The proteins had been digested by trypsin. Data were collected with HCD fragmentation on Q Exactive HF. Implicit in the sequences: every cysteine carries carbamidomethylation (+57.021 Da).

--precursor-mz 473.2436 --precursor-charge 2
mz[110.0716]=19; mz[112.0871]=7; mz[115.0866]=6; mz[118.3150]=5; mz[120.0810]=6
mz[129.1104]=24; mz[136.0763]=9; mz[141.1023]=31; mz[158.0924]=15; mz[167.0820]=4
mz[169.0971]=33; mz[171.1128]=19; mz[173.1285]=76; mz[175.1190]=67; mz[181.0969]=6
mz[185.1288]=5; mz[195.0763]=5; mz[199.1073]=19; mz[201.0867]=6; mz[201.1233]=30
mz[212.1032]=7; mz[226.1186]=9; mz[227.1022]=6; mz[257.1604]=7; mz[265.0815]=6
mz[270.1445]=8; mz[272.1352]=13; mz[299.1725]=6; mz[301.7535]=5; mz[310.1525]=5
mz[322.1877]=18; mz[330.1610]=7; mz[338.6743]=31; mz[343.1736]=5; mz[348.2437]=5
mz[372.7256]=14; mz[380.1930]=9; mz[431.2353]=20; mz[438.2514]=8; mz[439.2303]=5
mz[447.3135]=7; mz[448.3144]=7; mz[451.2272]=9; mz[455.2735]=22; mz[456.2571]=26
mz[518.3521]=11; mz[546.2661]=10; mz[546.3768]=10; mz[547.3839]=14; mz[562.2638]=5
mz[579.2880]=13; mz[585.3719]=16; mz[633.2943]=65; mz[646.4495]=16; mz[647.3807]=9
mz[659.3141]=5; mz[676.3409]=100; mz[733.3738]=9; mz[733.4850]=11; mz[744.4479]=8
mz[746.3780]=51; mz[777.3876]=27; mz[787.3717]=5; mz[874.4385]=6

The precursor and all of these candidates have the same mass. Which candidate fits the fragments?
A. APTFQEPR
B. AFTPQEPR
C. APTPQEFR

C, namely APTPQEFR. For the b and y ions, the match counts are 7 for A, 2 for B and 10 for C.

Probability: 99%
Matched peaks: R-NH3 immonium 112.0871, F immonium 120.0810, a2 141.1023, y1-NH3 158.0924, b2 169.0971, y1 175.1190, b3 270.1445, y2 322.1877, y5-NH3++ 330.1610, y5++ 338.6743, y6-H2O++ 380.1930, y3 451.2272, y4-NH3 562.2638, y4 579.2880, y5-NH3 659.3141, y5 676.3409, y6 777.3876, y7 874.4385